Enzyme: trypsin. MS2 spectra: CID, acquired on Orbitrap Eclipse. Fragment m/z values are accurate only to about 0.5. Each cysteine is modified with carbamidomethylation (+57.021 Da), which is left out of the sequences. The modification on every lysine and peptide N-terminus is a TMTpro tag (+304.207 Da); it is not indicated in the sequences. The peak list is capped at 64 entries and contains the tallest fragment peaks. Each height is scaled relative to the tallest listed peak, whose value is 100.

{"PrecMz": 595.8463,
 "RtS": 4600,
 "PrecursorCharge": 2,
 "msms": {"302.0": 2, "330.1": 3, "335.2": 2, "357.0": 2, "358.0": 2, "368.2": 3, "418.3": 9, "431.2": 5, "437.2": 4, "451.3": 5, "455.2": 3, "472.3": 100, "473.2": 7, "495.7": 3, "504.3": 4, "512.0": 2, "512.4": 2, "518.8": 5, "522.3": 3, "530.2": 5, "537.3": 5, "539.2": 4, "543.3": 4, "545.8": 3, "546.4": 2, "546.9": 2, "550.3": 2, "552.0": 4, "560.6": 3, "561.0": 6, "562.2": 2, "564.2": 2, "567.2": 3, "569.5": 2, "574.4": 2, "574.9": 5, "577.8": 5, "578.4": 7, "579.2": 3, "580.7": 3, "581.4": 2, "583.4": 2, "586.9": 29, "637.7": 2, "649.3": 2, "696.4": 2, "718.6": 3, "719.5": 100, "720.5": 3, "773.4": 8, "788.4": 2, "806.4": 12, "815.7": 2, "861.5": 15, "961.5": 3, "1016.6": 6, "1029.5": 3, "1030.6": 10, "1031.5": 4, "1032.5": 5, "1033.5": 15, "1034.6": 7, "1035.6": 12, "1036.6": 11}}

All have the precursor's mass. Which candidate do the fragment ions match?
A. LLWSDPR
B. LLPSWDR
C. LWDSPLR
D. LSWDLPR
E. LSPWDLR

LWDSPLR, listed as C. Totals of matched b and y ions: 3 for A, 3 for B, 7 for C, 4 for D and 4 for E.

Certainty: firm
Fragment assignments:
mz,ion
719.5,b3
472.3,y4
586.9,precursor-H2O 2+
806.4,b4
418.3,b1
773.4,y6
473.2,y4 M+1
1016.6,b6
720.5,b3 M+1
368.2,y3-NH3
455.2,y4-NH3
788.4,b4-H2O